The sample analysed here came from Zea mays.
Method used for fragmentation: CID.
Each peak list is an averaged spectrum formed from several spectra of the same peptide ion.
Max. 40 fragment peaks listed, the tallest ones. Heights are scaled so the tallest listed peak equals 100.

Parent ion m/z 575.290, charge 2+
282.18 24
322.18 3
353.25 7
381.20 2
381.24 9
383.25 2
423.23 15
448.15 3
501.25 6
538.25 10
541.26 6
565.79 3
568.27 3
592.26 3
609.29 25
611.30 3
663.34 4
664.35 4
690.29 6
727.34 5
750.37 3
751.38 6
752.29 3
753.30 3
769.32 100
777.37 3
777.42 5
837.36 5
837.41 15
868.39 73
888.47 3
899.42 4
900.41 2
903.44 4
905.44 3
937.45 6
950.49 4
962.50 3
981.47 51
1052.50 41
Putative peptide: PALVC[Carbamidomethyl]ADTFR [99%]
Mods: carbamidomethylation on C5 | Intensity explained: 79% | Bonds covered: 8 of 9
Peak labels:
282.18 b3
322.18 y2
353.25 a4
381.24 b4
423.23 y3
448.15 internal C[Carbamidomethyl]ADT
538.25 y4
541.26 b5
592.26 y5-NH3
609.29 y5
727.34 b7
752.29 y6-NH3
769.32 y6
868.39 y7
981.47 y8
1052.50 y9